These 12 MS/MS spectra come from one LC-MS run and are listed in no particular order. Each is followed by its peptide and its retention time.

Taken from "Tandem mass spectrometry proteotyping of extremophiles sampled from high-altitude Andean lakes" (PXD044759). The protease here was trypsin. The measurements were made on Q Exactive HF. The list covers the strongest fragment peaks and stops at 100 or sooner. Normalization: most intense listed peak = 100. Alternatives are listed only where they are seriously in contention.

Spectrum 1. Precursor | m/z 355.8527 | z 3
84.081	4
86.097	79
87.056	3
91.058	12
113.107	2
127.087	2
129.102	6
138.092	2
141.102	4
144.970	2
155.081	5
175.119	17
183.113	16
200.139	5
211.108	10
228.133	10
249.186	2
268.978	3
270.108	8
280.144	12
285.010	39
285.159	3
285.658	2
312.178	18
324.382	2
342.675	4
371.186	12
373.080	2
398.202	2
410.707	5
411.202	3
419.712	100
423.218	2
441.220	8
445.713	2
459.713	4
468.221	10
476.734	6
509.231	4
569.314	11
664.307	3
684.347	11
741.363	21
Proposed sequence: INPGDKEHR [almost certain, 99%]
What each peak is: 84.081 is immonium K-NH3, 86.097 is immonium L/I, 87.056 is immonium N, 127.087 is int PG-CO, 155.081 is int PG, 175.119 is y1, 200.139 is a2, 211.108 is b2-NH3, 228.133 is b2, 270.108 is int PGD, 280.144 is y7 3+, 285.159 is y4 2+, 312.178 is y2, 342.675 is y5 2+, 371.186 is y6 2+, 398.202 is int PGDK, 410.707 is y7-H2O 2+, 411.202 is y7-NH3 2+, 419.712 is y7 2+, 441.220 is y3, 468.221 is y8-NH3 2+, 476.734 is y8 2+, 569.314 is y4, 664.307 is int PGDKEH, 684.347 is y5, 741.363 is y6
Elution time: 5.3 minutes

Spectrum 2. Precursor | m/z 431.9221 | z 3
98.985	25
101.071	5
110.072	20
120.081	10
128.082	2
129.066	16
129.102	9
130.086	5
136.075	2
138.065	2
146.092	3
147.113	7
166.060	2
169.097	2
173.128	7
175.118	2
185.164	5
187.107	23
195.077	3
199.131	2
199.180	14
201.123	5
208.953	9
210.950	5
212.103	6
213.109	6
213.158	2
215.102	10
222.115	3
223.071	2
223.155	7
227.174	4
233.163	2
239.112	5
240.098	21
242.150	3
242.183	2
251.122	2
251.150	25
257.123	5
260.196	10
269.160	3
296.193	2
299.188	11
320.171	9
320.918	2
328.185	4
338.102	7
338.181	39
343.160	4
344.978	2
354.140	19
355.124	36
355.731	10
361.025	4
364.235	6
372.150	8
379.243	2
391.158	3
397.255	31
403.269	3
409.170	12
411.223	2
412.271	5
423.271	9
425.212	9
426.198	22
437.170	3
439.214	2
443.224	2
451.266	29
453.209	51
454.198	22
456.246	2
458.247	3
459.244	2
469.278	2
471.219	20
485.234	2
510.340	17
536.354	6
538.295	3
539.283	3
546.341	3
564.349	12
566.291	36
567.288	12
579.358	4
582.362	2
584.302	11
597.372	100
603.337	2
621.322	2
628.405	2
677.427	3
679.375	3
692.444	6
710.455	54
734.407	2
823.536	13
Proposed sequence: QQDVLLSLHLK [almost certain, 99%]
What each peak is: 101.071 is a1, 110.072 is immonium H, 129.102 is y1-H2O, 130.086 is y1-NH3, 147.113 is y1, 173.128 is int LS-CO, 185.164 is int VL-CO, 187.107 is int DV-CO, 199.131 is y3 2+, 199.180 is int LL-CO, 201.123 is int LS, 213.158 is int VL, 215.102 is int DV, 223.155 is int LH-CO, 227.174 is int LL, 239.112 is b2-H2O, 240.098 is b2-NH3, 251.150 is int LH, 257.123 is b2, 260.196 is y2, 299.188 is y5 2+, 320.171 is int SLH-H2O, 328.185 is int DVL, 338.181 is int SLH, 343.160 is int QDV, 354.140 is b3-H2O, 355.124 is b3-NH3, 355.731 is y6 2+, 364.235 is int LHL, 372.150 is b3, 379.243 is y3-H2O, 397.255 is y3, 403.269 is y7-H2O 2+, 412.271 is y7 2+, 443.224 is a4, 451.266 is int LSLH, 453.209 is b4-H2O, 454.198 is b4-NH3, 456.246 is int QDVL, 471.219 is b4, 510.340 is y4, 566.291 is b5-H2O, 579.358 is y5-H2O, 584.302 is b5, 597.372 is y5, 679.375 is b6-H2O, 692.444 is y6-H2O, 710.455 is y6, 823.536 is y7
Elution time: 15.2 minutes

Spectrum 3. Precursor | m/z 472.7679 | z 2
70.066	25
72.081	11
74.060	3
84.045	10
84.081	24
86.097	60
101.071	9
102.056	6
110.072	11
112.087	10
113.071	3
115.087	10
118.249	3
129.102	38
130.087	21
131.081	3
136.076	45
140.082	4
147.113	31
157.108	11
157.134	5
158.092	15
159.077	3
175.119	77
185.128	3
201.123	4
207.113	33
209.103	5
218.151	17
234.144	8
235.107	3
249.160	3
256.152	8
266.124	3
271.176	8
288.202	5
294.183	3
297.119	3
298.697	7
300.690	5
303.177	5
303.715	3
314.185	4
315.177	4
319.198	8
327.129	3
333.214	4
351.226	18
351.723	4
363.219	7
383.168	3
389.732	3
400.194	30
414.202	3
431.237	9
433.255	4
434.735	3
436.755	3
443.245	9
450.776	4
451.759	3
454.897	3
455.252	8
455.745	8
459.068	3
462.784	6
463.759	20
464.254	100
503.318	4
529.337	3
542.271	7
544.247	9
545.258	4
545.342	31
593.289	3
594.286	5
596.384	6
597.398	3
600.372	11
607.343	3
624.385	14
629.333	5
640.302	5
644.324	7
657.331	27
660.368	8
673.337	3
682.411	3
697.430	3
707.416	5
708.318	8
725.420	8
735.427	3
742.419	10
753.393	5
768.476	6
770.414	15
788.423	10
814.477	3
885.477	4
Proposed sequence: RQDGSLIR [almost certain, 99%]
What each peak is: 84.045 is immonium Q-NH3, 86.097 is immonium L/I, 101.071 is immonium Q, 112.087 is immonium R-NH3, 157.108 is y1-H2O, 158.092 is y1-NH3, 175.119 is y1, 271.176 is y2-NH3, 288.202 is y2, 383.168 is b3-NH3, 400.194 is b3, 463.759 is precursor-H2O 2+, 464.254 is precursor-NH3 2+, 544.247 is b5, 545.342 is y5, 629.333 is a6, 640.302 is b6-NH3, 657.331 is b6, 660.368 is y6, 742.419 is a7, 753.393 is b7-NH3, 770.414 is b7, 788.423 is y7
Elution time: 8.3 minutes

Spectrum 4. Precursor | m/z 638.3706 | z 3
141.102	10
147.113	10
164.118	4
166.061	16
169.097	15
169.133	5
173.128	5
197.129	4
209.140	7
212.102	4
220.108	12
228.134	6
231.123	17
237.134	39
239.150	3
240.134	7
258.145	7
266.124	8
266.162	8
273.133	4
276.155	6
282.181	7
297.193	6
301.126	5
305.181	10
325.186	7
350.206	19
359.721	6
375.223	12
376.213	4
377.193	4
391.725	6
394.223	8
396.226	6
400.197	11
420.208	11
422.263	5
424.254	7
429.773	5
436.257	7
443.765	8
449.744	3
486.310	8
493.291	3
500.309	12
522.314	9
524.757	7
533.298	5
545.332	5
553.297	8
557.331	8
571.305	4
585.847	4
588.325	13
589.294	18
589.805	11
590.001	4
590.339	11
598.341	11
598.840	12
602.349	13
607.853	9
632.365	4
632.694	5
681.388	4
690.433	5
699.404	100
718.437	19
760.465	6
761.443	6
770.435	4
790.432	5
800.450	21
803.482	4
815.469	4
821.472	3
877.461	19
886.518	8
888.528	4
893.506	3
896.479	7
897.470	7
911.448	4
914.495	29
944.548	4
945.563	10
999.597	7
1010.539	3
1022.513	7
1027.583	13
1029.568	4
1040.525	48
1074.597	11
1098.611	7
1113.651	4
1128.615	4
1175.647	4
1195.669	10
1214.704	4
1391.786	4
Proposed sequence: KHQKPVPALNTPGGIVEK [almost certain, 99%]
What each peak is: 141.102 is int PA-CO, 147.113 is y1, 169.097 is int PA, 169.133 is int PV-CO, 197.129 is int PV, 212.102 is int PGG, 228.134 is int LN, 258.145 is y2-H2O, 266.124 is int HQ, 266.162 is b2, 276.155 is y2, 282.181 is int PAL, 325.186 is int PGGI, 350.206 is y7 2+, 359.721 is b6 2+, 375.223 is y3, 376.213 is b3-H2O, 377.193 is b3-NH3, 391.725 is y8-H2O 2+, 394.223 is b3, 396.226 is int PALN, 424.254 is int PGGIV, 443.765 is b8 2+, 500.309 is b9 2+, 522.314 is b4, 545.332 is y5, 553.297 is int PGGIVE, 557.331 is b10 2+, 598.341 is y12 2+, 598.840 is b11-H2O 2+, 602.349 is y6, 607.853 is b11 2+, 632.365 is precursor-H2O 3+, 632.694 is precursor-NH3 3+, 681.388 is y7-H2O, 699.404 is y7, 718.437 is b6, 800.450 is y8, 815.469 is y16-H2O 2+, 886.518 is b8, 896.479 is y9-H2O, 897.470 is y9-NH3, 914.495 is y9, 999.597 is b9, 1010.539 is y10-NH3, 1027.583 is y10, 1098.611 is y11, 1113.651 is b10, 1195.669 is y12, 1214.704 is b11, 1391.786 is y14
Elution time: 9.9 minutes

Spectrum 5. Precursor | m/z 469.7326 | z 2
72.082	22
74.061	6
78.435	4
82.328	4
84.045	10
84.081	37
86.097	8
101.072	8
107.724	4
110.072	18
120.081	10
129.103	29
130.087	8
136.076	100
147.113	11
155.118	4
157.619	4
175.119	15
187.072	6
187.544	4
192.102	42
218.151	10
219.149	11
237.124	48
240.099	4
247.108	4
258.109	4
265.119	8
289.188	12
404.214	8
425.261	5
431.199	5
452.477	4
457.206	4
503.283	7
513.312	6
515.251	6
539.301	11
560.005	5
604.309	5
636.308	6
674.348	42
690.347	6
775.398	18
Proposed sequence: YTGNVDAAK [almost certain, 99%]
What each peak is: 72.082 is immonium V, 74.061 is immonium T, 84.081 is immonium K-NH3, 129.103 is y1-H2O, 130.087 is y1-NH3, 136.076 is immonium Y, 147.113 is y1, 187.072 is int DA, 218.151 is y2, 237.124 is a2, 247.108 is b2-H2O, 258.109 is int DAA, 265.119 is b2, 289.188 is y3, 404.214 is y4, 503.283 is y5, 674.348 is y7, 775.398 is y8
Elution time: 7.9 minutes

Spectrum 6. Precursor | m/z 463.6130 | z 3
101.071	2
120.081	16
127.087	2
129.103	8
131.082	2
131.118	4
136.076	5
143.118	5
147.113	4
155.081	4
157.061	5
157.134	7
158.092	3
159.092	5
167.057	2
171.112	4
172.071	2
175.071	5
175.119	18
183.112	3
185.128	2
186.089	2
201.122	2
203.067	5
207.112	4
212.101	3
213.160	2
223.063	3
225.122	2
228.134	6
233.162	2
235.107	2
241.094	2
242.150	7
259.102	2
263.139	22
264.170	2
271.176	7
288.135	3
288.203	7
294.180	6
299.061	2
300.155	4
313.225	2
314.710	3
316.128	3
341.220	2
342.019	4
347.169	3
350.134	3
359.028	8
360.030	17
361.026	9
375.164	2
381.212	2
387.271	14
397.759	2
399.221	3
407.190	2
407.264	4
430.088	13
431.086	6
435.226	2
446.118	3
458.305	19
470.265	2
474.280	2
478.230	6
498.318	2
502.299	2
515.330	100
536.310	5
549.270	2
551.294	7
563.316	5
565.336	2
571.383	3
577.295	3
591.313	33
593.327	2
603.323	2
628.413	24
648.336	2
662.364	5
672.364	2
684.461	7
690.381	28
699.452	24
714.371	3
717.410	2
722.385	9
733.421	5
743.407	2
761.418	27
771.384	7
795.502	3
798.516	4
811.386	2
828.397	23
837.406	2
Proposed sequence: KYDGIIALGAVIR [almost certain, 99%]
What each peak is: 136.076 is immonium Y, 143.118 is int GI-CO, 157.134 is int IA-CO, 158.092 is y1-NH3, 171.112 is int GI, 175.119 is y1, 185.128 is int IA, 213.160 is int VI, 228.134 is int GAV, 242.150 is int ALG, 264.170 is a2, 271.176 is y2-NH3, 288.203 is y2, 314.710 is y6 2+, 341.220 is int LGAV, 381.212 is b7 2+, 387.271 is y3, 399.221 is int DGII, 407.190 is b3, 458.305 is y4, 515.330 is y5, 577.295 is b5, 628.413 is y6, 672.364 is b6-H2O, 690.381 is b6, 699.452 is y7, 733.421 is a7, 743.407 is b7-H2O, 761.418 is b7, 795.502 is y8-NH3
Elution time: 16.6 minutes

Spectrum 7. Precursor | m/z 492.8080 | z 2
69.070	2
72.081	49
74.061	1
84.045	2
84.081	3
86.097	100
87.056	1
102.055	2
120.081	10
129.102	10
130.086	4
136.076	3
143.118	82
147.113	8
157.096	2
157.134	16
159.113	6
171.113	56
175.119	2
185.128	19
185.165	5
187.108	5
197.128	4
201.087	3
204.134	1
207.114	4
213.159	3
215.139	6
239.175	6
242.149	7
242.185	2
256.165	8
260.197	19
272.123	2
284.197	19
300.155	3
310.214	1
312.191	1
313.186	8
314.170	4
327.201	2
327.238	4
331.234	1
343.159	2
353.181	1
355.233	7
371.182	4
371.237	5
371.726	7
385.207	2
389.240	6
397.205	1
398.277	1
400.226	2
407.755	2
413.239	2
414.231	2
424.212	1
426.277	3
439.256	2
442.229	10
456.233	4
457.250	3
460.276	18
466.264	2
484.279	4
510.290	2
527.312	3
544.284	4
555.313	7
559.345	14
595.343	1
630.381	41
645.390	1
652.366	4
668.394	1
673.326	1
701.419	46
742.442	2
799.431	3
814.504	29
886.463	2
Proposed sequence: AVIAAVAELK [almost certain, 99%]
What each peak is: 72.081 is immonium V, 84.045 is immonium E-H2O, 84.081 is immonium K-NH3, 86.097 is immonium L/I, 102.055 is immonium E, 129.102 is y1-H2O, 130.086 is y1-NH3, 143.118 is a2, 147.113 is y1, 157.134 is int IA-CO, 171.113 is b2, 185.128 is int IA, 185.165 is int VI-CO, 201.087 is int AE, 213.159 is int VI, 242.149 is int AAV, 242.185 is y2-H2O, 256.165 is int IAA, 260.197 is y2, 284.197 is b3, 300.155 is int VAE, 313.186 is int AAVA, 314.170 is int AEL, 327.238 is a4, 355.233 is b4, 389.240 is y3, 407.755 is y8 2+, 413.239 is int VAEL, 460.276 is y4, 559.345 is y5, 630.381 is y6, 701.419 is y7, 814.504 is y8
Elution time: 14.5 minutes

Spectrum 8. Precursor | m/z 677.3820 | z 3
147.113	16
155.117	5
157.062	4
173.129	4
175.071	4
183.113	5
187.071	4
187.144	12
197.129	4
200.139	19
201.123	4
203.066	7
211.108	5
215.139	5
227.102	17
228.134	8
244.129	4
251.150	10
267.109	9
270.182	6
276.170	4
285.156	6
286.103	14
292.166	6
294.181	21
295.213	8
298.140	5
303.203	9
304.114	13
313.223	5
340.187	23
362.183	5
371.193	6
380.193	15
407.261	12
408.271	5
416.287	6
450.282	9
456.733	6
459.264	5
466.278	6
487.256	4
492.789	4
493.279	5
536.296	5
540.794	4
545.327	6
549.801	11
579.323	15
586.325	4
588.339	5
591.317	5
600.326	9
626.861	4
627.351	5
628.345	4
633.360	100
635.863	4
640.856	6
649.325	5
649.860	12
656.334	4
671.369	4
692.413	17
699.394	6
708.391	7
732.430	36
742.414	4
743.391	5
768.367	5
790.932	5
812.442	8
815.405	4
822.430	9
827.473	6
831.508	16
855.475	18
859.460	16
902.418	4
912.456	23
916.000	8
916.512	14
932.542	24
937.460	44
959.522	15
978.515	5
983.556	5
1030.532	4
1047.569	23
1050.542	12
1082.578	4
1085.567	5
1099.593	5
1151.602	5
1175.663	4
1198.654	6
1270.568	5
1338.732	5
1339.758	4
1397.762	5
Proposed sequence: AKLHEIYKDTVVPELFK [almost certain, 99%]
What each peak is: 147.113 is y1, 173.129 is int TV-CO, 183.113 is b2-NH3, 197.129 is int VP, 200.139 is b2, 201.123 is int TV, 227.102 is int PE, 244.129 is int KD, 251.150 is int LH, 267.109 is int HE, 276.170 is y2-H2O, 292.166 is int YK, 294.181 is y2, 295.213 is b3-H2O, 313.223 is b3, 340.187 is int PEL, 362.183 is int LHE-H2O, 380.193 is int LHE, 407.261 is y3, 450.282 is b4, 487.256 is int PELF, 493.279 is int LHEI, 540.794 is b9-H2O 2+, 549.801 is b9 2+, 579.323 is b5, 588.339 is y10 2+, 591.317 is b10-H2O 2+, 600.326 is b10 2+, 633.360 is y5, 640.856 is b11-H2O 2+, 649.860 is b11 2+, 671.369 is precursor-H2O 3+, 692.413 is b6, 699.394 is b12 2+, 732.430 is y6, 790.932 is y13 2+, 812.442 is b14 2+, 827.473 is a7, 831.508 is y7, 855.475 is b7, 859.460 is y14 2+, 916.000 is y15 2+, 932.542 is y8, 983.556 is b8, 1030.532 is y9-NH3, 1047.569 is y9, 1175.663 is y10, 1338.732 is y11, 1397.762 is b12
Elution time: 14.0 minutes

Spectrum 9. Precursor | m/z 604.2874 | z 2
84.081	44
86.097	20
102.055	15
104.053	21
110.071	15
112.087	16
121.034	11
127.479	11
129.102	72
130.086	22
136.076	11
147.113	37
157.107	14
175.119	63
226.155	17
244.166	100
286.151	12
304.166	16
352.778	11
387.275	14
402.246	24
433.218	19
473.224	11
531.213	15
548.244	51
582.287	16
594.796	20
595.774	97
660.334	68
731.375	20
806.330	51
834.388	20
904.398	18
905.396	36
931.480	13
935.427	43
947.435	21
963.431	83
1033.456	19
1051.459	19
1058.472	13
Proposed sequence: RFEDEEVQR [almost certain, 99%]
What each peak is: 102.055 is immonium E, 112.087 is immonium R-NH3, 157.107 is y1-H2O, 175.119 is y1, 286.151 is y2-NH3, 402.246 is y3, 433.218 is b3, 531.213 is b4-NH3, 548.244 is b4, 595.774 is precursor-NH3 2+, 660.334 is y5, 806.330 is b6, 904.398 is y7, 905.396 is b7, 1033.456 is b8, 1051.459 is y8
Elution time: 8.8 minutes

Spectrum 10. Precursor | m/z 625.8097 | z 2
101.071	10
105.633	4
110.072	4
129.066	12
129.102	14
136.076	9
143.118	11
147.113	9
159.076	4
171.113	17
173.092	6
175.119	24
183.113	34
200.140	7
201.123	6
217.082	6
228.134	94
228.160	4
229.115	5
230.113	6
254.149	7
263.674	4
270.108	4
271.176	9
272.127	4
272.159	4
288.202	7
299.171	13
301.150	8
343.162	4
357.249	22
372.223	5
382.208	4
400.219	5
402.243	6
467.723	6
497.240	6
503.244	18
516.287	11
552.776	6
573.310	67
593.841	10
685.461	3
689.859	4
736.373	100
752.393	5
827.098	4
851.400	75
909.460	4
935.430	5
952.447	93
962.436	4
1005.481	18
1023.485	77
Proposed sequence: GAVATDYGNNIR [almost certain, 99%]
What each peak is: 101.071 is a2, 129.066 is b2, 136.076 is immonium Y, 143.118 is int AV-CO, 171.113 is int AV, 173.092 is int AT, 175.119 is y1, 200.140 is a3, 217.082 is int TD, 228.134 is b3, 254.149 is int VAT-H2O, 271.176 is y2-NH3, 272.159 is int VAT, 288.202 is y2, 299.171 is b4, 372.223 is a5, 382.208 is b5-H2O, 400.219 is b5, 402.243 is y3, 467.723 is y8-H2O 2+, 497.240 is b6-H2O, 503.244 is y9-H2O 2+, 516.287 is y4, 552.776 is y10-H2O 2+, 573.310 is y5, 736.373 is y6, 851.400 is y7, 935.430 is y8-NH3, 952.447 is y8, 1005.481 is y9-H2O, 1023.485 is y9
Elution time: 10.8 minutes

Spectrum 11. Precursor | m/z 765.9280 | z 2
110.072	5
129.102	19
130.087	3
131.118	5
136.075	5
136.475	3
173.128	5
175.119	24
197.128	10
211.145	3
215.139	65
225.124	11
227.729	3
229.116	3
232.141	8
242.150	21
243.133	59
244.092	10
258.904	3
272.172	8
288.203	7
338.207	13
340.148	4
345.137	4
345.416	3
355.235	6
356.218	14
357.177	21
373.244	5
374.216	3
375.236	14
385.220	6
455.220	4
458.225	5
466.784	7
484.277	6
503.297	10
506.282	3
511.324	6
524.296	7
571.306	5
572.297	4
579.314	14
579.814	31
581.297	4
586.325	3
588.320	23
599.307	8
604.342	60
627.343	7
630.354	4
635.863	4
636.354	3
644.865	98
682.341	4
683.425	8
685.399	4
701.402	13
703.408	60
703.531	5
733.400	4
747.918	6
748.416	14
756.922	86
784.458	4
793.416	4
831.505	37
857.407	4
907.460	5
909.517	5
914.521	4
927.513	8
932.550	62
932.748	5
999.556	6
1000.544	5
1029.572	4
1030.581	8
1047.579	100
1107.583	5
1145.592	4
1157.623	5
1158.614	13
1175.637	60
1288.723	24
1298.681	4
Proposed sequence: EILQDTKVTQSLR [almost certain, 99%]
What each peak is: 175.119 is y1, 215.139 is a2, 225.124 is b2-H2O, 242.150 is int LQ, 243.133 is b2, 244.092 is int QD, 288.203 is y2, 338.207 is b3-H2O, 355.235 is int ILQ, 356.218 is b3, 357.177 is int LQD, 375.236 is y3, 458.225 is int LQDT, 466.784 is y8 2+, 484.277 is b4, 503.297 is y4, 524.296 is y9 2+, 571.306 is a5, 579.314 is y10-H2O 2+, 579.814 is y10-NH3 2+, 581.297 is b5-H2O, 586.325 is y5-H2O, 588.320 is y10 2+, 599.307 is b5, 604.342 is y5, 635.863 is y11-H2O 2+, 636.354 is y11-NH3 2+, 644.865 is y11 2+, 682.341 is b6-H2O, 685.399 is y6-H2O, 701.402 is y12 2+, 703.408 is y6, 756.922 is precursor-H2O 2+, 831.505 is y7, 927.513 is b8, 932.550 is y8, 1029.572 is y9-H2O, 1047.579 is y9, 1157.623 is y10-H2O, 1158.614 is y10-NH3, 1175.637 is y10, 1288.723 is y11
Elution time: 12.2 minutes

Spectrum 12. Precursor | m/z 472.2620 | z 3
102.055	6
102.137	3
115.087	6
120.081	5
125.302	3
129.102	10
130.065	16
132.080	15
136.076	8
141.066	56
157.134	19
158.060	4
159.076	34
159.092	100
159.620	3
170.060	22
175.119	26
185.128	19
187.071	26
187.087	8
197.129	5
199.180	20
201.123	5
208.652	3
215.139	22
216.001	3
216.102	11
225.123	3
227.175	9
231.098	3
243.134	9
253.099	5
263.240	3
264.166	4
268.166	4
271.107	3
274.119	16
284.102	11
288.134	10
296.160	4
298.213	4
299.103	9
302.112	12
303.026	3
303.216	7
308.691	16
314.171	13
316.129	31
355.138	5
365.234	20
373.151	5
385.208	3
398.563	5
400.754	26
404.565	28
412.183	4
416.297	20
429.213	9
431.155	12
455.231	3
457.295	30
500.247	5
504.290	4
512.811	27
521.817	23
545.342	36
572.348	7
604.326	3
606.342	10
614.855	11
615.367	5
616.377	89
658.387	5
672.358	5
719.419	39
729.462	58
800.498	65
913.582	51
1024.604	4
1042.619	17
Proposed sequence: ADWELALAELKR [almost certain, 99%]
What each peak is: 102.055 is immonium E, 157.134 is int LA-CO, 159.076 is a2, 159.092 is immonium W, 175.119 is y1, 185.128 is int LA, 187.071 is b2, 208.652 is y3 2+, 215.139 is int EL-CO, 225.123 is int EL-H2O, 243.134 is int EL, 264.166 is y4-H2O 2+, 274.119 is int DW-CO, 288.134 is int WE-CO, 296.160 is int ELA-H2O, 298.213 is int LAL, 302.112 is int DW, 303.216 is y2, 308.691 is y5 2+, 314.171 is int ELA, 316.129 is int WE, 355.138 is b3-H2O, 365.234 is y6 2+, 373.151 is b3, 385.208 is int ALAE, 400.754 is y7 2+, 416.297 is y3, 429.213 is int WEL, 431.155 is int DWE, 457.295 is y8 2+, 500.247 is int WELA, 512.811 is y9-H2O 2+, 521.817 is y9 2+, 545.342 is y4, 606.342 is y10-NH3 2+, 614.855 is y10 2+, 616.377 is y5, 729.462 is y6, 800.498 is y7, 913.582 is y8, 1024.604 is y9-H2O, 1042.619 is y9
Elution time: 17.1 minutes